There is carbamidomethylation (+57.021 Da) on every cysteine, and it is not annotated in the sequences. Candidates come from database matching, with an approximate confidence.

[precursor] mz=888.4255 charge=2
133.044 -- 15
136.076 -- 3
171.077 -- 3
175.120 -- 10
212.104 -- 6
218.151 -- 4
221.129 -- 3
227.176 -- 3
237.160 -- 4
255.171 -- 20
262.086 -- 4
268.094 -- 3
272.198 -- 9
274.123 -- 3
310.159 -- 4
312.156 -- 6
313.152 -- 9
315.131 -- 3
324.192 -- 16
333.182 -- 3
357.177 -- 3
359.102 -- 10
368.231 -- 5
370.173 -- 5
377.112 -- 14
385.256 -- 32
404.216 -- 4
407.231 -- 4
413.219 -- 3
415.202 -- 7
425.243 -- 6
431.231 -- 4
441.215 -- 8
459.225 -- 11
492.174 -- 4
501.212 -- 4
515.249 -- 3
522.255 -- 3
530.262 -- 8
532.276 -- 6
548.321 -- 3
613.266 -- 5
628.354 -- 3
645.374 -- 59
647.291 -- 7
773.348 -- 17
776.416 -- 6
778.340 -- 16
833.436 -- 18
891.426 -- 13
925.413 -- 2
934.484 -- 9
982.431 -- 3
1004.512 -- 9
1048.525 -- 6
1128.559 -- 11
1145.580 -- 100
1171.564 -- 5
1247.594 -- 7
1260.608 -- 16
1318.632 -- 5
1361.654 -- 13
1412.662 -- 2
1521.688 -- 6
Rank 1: (+27.99)-IICTDPNTGMPYPLR (confidence 0.85); else something unlisted (confidence 0.15)
Monoisotopic mass: 1774.8382 Da
Backbone bonds with an ion: 12 of 14
Protein match: Biotin carboxylase (SMACR_09567, A0A8S8ZG96)
Measured neutral mass: 1774.836 Da
Order not shown by the fragments: I1-I2, P13-L14
Peak assignments: {"1145.580": "y10", "645.374": "y5", "385.256": "y3", "255.171": "b2", "833.436": "y7", "1260.608": "y11", "133.044": "C(cam) immonium", "377.112": "CTD internal", "1361.654": "y12", "1128.559": "y10-NH3", "175.120": "y1", "359.102": "CTD-H2O internal", "934.484": "y8", "313.152": "PNT internal", "415.202": "b3", "776.416": "y6", "212.104": "PN internal", "1048.525": "y9", "1521.688": "y13", "368.231": "y3-NH3", "613.266": "b5-H2O", "370.173": "PNTG internal", "237.160": "b2-H2O", "501.212": "PNTGM internal", "262.086": "CT internal", "227.176": "a2", "274.123": "IC internal", "982.431": "b9-H2O", "548.321": "y4", "136.076": "Y immonium", "925.413": "b8-H2O"}

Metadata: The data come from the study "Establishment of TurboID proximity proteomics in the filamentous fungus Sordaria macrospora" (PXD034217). Taxon: Sordaria macrospora. The enzyme used for digestion was trypsin. Mass spectrometer: Q Exactive HF. Charge deconvolution was applied to those fragments whose charge was readable.